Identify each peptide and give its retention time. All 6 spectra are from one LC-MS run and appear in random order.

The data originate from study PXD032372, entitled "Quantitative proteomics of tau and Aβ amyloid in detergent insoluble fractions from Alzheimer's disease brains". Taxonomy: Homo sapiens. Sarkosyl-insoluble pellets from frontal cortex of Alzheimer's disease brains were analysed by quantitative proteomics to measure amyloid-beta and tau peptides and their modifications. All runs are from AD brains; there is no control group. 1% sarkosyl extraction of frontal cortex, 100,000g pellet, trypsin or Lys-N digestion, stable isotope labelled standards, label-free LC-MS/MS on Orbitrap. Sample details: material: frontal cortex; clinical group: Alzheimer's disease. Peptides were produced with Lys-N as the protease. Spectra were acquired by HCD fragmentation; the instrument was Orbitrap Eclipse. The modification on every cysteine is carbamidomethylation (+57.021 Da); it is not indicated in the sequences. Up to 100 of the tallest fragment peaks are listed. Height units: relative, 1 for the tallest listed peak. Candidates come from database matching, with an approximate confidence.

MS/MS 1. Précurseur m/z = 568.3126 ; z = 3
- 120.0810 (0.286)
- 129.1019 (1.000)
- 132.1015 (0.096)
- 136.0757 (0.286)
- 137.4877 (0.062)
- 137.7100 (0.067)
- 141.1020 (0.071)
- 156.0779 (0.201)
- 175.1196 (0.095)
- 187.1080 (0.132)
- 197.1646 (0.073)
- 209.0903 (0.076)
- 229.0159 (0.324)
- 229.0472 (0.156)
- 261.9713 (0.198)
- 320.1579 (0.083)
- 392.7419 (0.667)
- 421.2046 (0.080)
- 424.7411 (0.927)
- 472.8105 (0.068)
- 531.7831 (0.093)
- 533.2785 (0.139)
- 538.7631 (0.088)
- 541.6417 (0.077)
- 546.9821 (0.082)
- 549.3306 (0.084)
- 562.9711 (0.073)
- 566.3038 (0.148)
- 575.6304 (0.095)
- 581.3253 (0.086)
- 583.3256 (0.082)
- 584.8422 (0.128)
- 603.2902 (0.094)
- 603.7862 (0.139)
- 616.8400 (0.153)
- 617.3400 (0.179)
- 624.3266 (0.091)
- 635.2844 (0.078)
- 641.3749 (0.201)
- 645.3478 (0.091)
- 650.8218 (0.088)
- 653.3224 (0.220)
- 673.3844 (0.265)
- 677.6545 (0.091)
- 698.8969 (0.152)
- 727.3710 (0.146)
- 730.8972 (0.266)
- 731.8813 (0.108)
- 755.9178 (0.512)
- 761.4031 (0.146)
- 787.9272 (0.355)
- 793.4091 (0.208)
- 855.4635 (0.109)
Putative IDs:
#1 KNDLAVVDVRIGM[+15.9949]TR: almost certain
Fragment annotation: y7²⁺ at 424.7411 | y7-CH4SO²⁺ at 392.7419 | b14-H2O²⁺ at 755.9178 | y14²⁺ at 787.9272 | y13²⁺ at 730.8972 | y12²⁺ at 673.3844 | y11²⁺ 13C at 617.3400 | y11²⁺ at 616.8400 | y13-CH4SO²⁺ at 698.8969 | y11-CH4SO²⁺ at 584.8422 | b8 at 855.4635 | y1 at 175.1196 | y9²⁺ at 531.7831 | b6-NH3 at 624.3266 | y10²⁺ at 581.3253 | precursor-CH4SO³⁺ at 546.9821
Retention time: 52.4 min

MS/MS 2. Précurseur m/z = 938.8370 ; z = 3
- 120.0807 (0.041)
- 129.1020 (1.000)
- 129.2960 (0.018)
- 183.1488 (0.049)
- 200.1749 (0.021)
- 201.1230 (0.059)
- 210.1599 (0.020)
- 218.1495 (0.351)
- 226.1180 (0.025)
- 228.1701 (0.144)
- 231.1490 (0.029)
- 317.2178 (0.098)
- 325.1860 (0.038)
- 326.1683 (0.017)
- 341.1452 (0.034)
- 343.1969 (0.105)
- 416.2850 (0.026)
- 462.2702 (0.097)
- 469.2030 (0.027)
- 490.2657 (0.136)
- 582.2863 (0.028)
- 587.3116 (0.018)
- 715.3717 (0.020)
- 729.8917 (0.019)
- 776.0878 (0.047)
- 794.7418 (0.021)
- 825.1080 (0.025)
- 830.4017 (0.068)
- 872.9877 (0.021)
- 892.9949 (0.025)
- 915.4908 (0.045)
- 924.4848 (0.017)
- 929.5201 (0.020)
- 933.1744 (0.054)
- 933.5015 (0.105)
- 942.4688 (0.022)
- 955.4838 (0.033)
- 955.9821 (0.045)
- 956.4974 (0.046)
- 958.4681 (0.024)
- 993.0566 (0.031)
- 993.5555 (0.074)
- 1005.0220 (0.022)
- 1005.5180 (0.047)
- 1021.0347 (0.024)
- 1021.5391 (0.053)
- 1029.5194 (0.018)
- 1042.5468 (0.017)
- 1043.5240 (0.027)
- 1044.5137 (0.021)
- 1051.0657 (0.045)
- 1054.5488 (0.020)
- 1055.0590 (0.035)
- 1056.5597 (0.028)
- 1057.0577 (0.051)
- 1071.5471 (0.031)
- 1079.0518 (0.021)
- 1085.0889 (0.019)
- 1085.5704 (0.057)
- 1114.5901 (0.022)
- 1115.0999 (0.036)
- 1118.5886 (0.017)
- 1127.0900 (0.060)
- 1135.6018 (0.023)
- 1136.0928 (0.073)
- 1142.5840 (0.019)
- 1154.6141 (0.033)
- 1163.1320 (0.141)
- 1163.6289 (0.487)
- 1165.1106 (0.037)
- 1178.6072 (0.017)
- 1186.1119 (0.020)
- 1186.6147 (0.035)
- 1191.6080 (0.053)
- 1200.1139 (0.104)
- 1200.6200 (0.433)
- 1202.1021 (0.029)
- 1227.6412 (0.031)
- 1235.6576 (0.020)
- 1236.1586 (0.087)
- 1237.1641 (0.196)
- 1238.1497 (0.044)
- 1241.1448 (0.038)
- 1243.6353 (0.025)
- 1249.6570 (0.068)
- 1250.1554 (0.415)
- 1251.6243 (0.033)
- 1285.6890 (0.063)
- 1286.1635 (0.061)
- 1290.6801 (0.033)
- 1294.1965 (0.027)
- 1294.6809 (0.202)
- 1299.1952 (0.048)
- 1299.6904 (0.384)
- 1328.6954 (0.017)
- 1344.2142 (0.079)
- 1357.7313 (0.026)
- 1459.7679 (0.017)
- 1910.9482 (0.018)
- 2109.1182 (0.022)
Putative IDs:
#1 KVDFPQDQLTALTGRIQEAGTEVVKA: almost certain
Fragment annotation: y2 at 218.1495 | b2 at 228.1701 | y22²⁺ at 1163.1320 | b4 at 490.2657 | b3 at 343.1969 | precursor-NH3³⁺ 13C at 933.5015 | b22²⁺ at 1200.1139 | y3 at 317.2178 | a4 at 462.2702 | b23²⁺ at 1249.6570 | b7 at 830.4017 | b21-NH3²⁺ at 1127.0900 | y2-NH3 at 201.1230 | precursor-NH3³⁺ at 933.1744 | b18²⁺ 13C at 1021.5391 | b22-NH3²⁺ at 1191.6080 | b19²⁺ 13C at 1057.0577 | b24²⁺ at 1299.1952 | imm F at 120.0807 | b23-NH3²⁺ at 1241.1448 | b3-H2O at 325.1860 | y21²⁺ 13C at 1115.0999 | int PQD at 341.1452 | y22-NH3²⁺ at 1154.6141 | b24-NH3²⁺ at 1290.6801 | b9 at 1071.5471 | y23-H2O²⁺ at 1227.6412 | y19²⁺ at 993.0566 | b19²⁺ at 1056.5597 | int PQDQL at 582.2863 | int PQDQ at 469.2030 | y24²⁺ at 1294.1965 | y4 at 416.2850 | y13 at 1357.7313 | b11 at 1243.6353 | b18²⁺ at 1021.0347 | b8 at 958.4681 | b21²⁺ at 1135.6018 | y21²⁺ at 1114.5901 | a2 at 200.1749 | b2-H2O at 210.1599 | b6 at 715.3717 | b20²⁺ at 1085.0889 | y14²⁺ at 729.8917 | b5 at 587.3116 | b3-NH3 at 326.1683
Retention time: 92.2 min

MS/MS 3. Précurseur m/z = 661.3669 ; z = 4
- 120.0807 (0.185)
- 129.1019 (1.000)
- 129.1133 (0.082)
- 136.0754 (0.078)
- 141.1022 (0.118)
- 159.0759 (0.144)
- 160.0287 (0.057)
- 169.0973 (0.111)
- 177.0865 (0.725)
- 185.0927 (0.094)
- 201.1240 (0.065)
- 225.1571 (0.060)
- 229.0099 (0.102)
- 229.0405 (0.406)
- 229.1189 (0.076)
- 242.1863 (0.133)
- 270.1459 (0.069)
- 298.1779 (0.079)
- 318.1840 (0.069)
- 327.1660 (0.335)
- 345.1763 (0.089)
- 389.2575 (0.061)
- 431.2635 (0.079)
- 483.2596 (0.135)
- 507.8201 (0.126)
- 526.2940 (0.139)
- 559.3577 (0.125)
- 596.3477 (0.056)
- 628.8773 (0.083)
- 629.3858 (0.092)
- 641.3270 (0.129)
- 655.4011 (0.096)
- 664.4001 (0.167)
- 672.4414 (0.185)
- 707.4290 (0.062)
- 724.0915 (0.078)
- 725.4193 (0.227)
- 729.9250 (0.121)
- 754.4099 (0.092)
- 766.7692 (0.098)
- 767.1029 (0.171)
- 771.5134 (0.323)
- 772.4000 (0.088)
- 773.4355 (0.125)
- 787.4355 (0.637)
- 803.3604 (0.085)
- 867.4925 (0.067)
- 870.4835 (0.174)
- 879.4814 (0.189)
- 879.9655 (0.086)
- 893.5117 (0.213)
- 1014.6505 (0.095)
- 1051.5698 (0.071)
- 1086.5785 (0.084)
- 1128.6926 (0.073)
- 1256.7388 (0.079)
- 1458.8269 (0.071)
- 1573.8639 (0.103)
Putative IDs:
#1 KLFGLLVKDIEAMDPSILKGEPATG: almost certain
Fragment annotation: y2 at 177.0865 | b14²⁺ at 787.4355 | y4-H2O at 327.1660 | b7 at 771.5134 | b16²⁺ at 879.4814 | b6 at 672.4414 | imm F at 120.0807 | b16-H2O²⁺ at 870.4835 | b21³⁺ 13C at 767.1029 | b12²⁺ at 664.4001 | y2-H2O at 159.0759 | y11-H2O²⁺ at 526.2940 | b2 at 242.1863 | y7-H2O at 641.3270 | b9²⁺ at 507.8201 | b5 at 559.3577 | b13²⁺ at 729.9250 | int PA-CO at 141.1022 | int PA at 169.0973 | b14 at 1573.8639 | b21³⁺ at 766.7692 | b12-H2O²⁺ at 655.4011 | b9 at 1014.6505 | int PS at 185.0927 | y8-H2O at 754.4099 | y4 at 345.1763 | b11²⁺ at 628.8773 | int LFGL at 431.2635 | b11 at 1256.7388 | int PSI at 298.1779 | int DI at 229.1189 | b13 at 1458.8269 | y11-H2O at 1051.5698 | int PAT at 270.1459 | y9-H2O at 867.4925 | int SI at 201.1240 | b3 at 389.2575 | b2-NH3 at 225.1571
Retention time: 104.7 min

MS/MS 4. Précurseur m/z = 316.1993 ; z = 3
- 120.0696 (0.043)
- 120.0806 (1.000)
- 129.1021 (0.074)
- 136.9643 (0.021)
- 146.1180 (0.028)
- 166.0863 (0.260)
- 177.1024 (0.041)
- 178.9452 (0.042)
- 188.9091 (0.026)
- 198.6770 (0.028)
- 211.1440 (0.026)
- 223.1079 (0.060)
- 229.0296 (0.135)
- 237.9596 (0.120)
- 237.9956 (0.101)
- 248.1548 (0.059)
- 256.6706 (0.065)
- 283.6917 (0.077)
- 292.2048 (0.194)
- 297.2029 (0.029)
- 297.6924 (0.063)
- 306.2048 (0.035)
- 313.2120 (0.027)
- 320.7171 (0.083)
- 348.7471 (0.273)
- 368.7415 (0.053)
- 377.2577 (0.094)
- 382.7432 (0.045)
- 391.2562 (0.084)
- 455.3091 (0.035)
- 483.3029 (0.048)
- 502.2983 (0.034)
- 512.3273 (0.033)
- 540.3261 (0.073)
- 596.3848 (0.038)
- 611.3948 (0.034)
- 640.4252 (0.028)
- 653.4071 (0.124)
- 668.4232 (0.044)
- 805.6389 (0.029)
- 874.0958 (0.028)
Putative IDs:
#1 KLNRVLGF: almost certain
Fragment annotation: imm F at 120.0806 | y1 at 166.0863 | b7²⁺ at 391.2562 | b4²⁺ at 256.6706 | b5-NH3²⁺ at 297.6924 | y2 at 223.1079 | b4-NH3²⁺ at 248.1548 | int LNRV at 483.3029 | b7-NH3²⁺ at 382.7432 | b5²⁺ at 306.2048 | b5 at 611.3948 | b4 at 512.3273 | b5-H2O²⁺ at 297.2029
Retention time: 49.7 min

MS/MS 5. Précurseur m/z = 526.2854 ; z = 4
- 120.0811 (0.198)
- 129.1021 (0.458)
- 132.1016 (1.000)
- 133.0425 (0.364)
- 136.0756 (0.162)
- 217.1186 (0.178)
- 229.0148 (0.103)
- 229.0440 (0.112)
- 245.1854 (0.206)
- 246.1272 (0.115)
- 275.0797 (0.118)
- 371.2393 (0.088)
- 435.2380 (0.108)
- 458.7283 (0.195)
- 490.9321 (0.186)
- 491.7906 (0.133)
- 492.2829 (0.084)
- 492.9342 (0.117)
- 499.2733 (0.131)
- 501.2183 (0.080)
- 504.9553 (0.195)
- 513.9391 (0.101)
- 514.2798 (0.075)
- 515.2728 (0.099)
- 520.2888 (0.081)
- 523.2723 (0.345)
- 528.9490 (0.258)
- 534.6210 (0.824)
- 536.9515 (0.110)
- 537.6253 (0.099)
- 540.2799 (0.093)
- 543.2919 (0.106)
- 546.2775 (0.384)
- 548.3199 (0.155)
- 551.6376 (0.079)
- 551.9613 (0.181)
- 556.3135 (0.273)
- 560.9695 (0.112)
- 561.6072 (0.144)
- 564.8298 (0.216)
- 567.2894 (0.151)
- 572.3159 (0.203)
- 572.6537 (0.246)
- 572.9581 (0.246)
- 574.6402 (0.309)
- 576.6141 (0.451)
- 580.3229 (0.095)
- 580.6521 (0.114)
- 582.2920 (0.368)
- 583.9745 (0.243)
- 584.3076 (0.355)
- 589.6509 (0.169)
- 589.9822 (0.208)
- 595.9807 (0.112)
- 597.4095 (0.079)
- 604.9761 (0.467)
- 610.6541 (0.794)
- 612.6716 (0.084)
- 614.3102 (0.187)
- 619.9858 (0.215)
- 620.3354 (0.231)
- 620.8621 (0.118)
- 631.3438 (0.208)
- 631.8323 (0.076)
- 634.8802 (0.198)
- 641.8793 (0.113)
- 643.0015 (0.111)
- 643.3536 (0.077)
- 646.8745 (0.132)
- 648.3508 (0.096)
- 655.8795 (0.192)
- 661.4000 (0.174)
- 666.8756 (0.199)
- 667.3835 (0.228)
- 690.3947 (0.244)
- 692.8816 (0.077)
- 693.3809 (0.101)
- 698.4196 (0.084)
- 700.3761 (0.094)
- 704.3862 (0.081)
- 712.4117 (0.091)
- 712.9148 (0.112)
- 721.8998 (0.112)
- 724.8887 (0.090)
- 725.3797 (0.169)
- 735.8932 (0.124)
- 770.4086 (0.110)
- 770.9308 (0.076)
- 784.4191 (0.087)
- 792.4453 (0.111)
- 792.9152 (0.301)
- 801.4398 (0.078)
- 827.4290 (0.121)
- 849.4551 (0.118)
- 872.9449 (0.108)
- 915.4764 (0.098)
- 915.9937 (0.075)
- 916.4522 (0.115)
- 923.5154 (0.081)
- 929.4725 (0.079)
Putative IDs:
#1 KRIERAVEEKACNCLLL: almost certain
Fragment annotation: y1 at 132.1016 | b14³⁺ at 582.2920 | imm C(cam) at 133.0425 | b13²⁺ at 792.9152 | b9²⁺ at 556.3135 | b13³⁺ at 528.9490 | b15³⁺ at 619.9858 | y2 at 245.1854 | b11²⁺ at 655.8795 | b12³⁺ at 490.9321 | b8²⁺ at 491.7906 | b11-H2O²⁺ at 646.8745 | b12²⁺ at 735.8932 | b15²⁺ at 929.4725
Likely interfering peptide: KNRETASELLM[+15.9949]RL (3+, m/z 526.29): y3 at 435.2380 | y4 at 548.3199 | b6 at 700.3761 | b8 at 916.4522
Retention time: 52.6 min

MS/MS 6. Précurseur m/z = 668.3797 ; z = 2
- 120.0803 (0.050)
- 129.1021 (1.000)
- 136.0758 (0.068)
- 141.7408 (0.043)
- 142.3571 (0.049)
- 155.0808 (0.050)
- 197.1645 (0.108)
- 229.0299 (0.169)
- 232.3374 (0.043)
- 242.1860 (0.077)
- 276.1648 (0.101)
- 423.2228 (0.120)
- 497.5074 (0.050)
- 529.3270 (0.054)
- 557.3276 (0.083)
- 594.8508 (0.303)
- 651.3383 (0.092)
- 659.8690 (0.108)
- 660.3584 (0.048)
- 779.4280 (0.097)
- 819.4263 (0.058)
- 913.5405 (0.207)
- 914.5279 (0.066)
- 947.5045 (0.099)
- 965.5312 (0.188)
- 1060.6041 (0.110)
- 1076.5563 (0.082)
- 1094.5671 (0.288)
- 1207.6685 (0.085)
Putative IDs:
#1 KIESVKLDFKE: almost certain
Fragment annotation: b10²⁺ at 594.8508 | y9 at 1094.5671 | b8 at 913.5405 | y8 at 965.5312 | y3 at 423.2228 | b9 at 1060.6041 | precursor-NH3²⁺ at 659.8690 | y8-H2O at 947.5045 | y6 at 779.4280 | y5 at 651.3383 | y10 at 1207.6685 | b5 at 557.3276 | y9-H2O at 1076.5563 | b2 at 242.1860 | imm F at 120.0803
Retention time: 44.1 min